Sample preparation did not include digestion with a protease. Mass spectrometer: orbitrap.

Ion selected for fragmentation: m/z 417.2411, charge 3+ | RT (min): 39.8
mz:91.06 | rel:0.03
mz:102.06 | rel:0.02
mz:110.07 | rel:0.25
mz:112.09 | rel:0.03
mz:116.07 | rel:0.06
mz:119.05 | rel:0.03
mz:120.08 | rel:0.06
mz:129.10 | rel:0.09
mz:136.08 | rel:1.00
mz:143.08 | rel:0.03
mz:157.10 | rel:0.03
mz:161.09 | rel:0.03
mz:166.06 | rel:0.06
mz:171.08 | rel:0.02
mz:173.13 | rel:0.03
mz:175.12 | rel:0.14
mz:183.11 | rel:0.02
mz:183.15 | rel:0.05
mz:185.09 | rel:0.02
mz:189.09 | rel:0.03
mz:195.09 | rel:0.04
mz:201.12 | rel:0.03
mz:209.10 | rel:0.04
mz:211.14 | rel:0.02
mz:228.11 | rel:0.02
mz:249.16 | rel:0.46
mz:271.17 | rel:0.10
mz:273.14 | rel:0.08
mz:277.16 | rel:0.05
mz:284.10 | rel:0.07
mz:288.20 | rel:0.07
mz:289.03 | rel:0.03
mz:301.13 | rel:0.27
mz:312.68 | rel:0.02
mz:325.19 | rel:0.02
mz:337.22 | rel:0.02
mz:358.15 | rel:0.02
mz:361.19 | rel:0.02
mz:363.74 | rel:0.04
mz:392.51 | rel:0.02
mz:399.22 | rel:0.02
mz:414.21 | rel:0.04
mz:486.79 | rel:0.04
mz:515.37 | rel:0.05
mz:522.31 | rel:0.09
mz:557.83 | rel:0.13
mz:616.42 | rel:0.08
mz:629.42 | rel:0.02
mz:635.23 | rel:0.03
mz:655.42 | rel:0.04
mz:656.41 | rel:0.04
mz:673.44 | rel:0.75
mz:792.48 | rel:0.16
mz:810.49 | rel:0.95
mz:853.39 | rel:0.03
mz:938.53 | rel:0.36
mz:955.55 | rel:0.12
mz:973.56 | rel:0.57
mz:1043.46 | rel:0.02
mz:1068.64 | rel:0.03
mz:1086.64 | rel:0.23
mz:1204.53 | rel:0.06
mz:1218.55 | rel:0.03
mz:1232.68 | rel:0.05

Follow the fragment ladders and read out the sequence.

Precursor (3+) at m/z 417.2411: neutral mass 1248.701 Da.

From the C-terminus, the y series, with water plus one proton (19.018) as its origin:
y1 175.12: +156.10 = R
y2 288.20: +113.08 = L/I
y4 515.37: +227.17 = a gap that could be K + V
y5 616.42: +101.05 = T
y6 673.44: +57.02 = G
y7 810.49: +137.05 = H
y8 973.56: +163.07 = Y
y9 1086.64: +113.08 = L/I
Last y ion to MH+: 163.07 = Y

That gives YLYHGT<gap 227.17>LR; these steps do not settle the rest. Read L as L or I.

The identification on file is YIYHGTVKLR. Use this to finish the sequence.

- VK: calculated 227.163, observed 227.17
Peptide mass: 1248.698 Da (calculated).

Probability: 99%
Annotation: 175.12 y1; 288.20 y2; 515.37 y4; 616.42 y5; 673.44 y6; 337.22 y6²⁺; 810.49 y7; 973.56 y8; 325.19 y8³⁺; 1086.64 y9; 277.16 b2; 655.42 y6-H2O; 656.41 y6-NH3; 792.48 y7-H2O; 955.55 y8-H2O; 1068.64 y9-H2O; 249.16 a2; 173.13 internal-TV-CO; 183.11 internal-TV-H2O; 195.09 internal-HG; 201.12 internal-TV; 273.14 internal-YH-CO; 301.13 internal-YH; 358.15 internal-YHG; 414.21 internal-IYH; 110.07 immonium H; 112.09 immonium R-NH3; 136.08 immonium Y